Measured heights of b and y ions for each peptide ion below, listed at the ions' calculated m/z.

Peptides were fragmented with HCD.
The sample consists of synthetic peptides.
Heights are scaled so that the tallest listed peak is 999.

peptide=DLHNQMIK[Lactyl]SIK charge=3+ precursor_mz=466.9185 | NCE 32
147.113,292 y1
229.118,47 b2
240.614,2 b4++
260.197,189 y2
274.176,73 y4++
304.643,72 b5++
330.718,57 y5++
347.229,265 y3
366.177,126 b3
370.163,36 b6++
480.220,152 b4
547.345,999 y4
585.819,18 y9++
608.279,503 b5
660.429,656 y5
739.319,346 b6
791.470,106 y6
852.403,43 b7

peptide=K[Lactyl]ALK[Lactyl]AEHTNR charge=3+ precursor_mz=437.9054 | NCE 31
175.119,521 y1
264.138,186 y4++
272.160,758 b2
289.162,176 y2
293.184,42 b4++
328.659,33 y5++
364.178,88 y6++
385.245,440 b3
390.210,356 y3
461.753,46 b7++
464.236,766 y7++
512.277,103 b8++
520.778,999 y8++
527.268,418 y4
556.296,897 y9++
569.299,32 b9++
585.361,72 b4
656.311,280 y5
656.398,11 b5
727.348,827 y6
785.440,18 b6
927.464,125 y7
1040.548,6 y8

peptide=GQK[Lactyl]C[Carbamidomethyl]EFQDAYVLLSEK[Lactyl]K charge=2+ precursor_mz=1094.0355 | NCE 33
147.113,96 y1
186.087,215 b2
347.229,717 y2
386.203,788 b3
476.271,121 y3
546.234,48 b4
563.304,999 y4
676.388,619 y5
789.472,764 y6
888.540,358 y7
1051.603,318 y8
1122.641,240 y9
1237.667,354 y10
1365.726,509 y11
1512.794,275 y12
1641.837,170 y13

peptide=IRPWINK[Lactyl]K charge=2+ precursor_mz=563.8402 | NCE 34
147.113,959 y1
270.192,750 b2
347.229,827 y2
429.248,276 y6++
461.272,512 y3
490.787,287 b7++
507.298,148 y7++
553.325,305 b4
574.356,192 y4
666.409,579 b5
760.435,100 y5
780.452,960 b6
857.488,999 y6
980.568,476 b7

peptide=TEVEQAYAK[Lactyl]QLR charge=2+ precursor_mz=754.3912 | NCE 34
175.119,279 y1
231.098,999 b2
288.203,105 y2
330.166,184 b3
416.262,156 y3
425.743,19 y6++
459.209,81 b4
587.267,30 b5
616.378,222 y4
658.304,37 b6
687.415,423 y5
850.478,680 y6
921.515,713 y7
1049.574,524 y8
1178.616,560 y9
1277.685,262 y10

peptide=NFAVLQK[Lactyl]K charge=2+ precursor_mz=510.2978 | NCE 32
147.113,226 y1
262.119,826 b2
294.689,27 y4++
333.156,642 b3
347.229,486 y2
379.742,6 y6++
432.224,62 b4
475.287,294 y3
545.308,24 b5
588.372,761 y4
673.367,3 b6
687.440,699 y5
758.477,999 y6
905.545,20 y7

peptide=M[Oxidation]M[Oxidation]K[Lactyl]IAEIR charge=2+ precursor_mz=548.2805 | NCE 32
175.119,570 y1
288.203,748 y2
295.078,239 b2
301.187,16 y5++
401.245,34 y6++
417.246,249 y3
461.225,23 b7++
474.763,112 y7++
488.283,918 y4
495.194,158 b3
601.367,999 y5
608.278,73 b4
679.315,28 b5
801.483,715 y6
808.358,13 b6
948.518,80 y7

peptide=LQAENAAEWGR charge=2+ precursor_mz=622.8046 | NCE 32
175.119,128 y1
232.140,224 y2
242.150,434 b2
313.187,111 b3
418.220,161 y3
442.230,21 b4
547.262,115 y4
566.263,23 y10++
618.299,195 y5
627.310,12 b6
689.337,168 y6
698.347,14 b7
803.379,243 y7
932.422,230 y8
1003.459,999 y9
1131.518,18 y10

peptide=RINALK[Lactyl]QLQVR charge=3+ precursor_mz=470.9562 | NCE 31
175.119,467 y1
201.627,17 y3++
270.192,30 b2
274.187,178 y2
384.235,173 b3
384.740,92 b6++
402.246,510 y3
422.256,87 y6++
455.272,637 b4
505.311,15 b8++
515.330,685 y4
568.357,604 b5
571.338,12 y9++
618.875,4 b10++
643.389,999 y5
768.473,163 b6
843.505,377 y6
896.531,155 b7
956.589,13 y7
1009.615,22 b8
1137.674,1 b9

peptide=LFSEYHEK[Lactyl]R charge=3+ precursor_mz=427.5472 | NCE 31
175.119,999 y1
261.160,98 b2
321.172,410 y4++
348.192,41 b3
375.235,211 y2
402.704,160 y5++
504.278,218 y3
510.741,823 y7++
584.275,340 y8++
641.337,226 y4
804.400,397 y5
933.442,57 y6
1020.474,93 y7

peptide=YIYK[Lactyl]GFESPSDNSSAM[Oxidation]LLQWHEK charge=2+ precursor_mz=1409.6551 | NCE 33
276.155,152 y2
277.155,999 b2
413.214,652 y3
440.218,198 b3
599.294,658 y4
640.334,259 b4
727.352,693 y5
840.436,238 y6
879.909,250 y15++
953.520,177 y7
1258.625,241 y10
1758.812,258 y15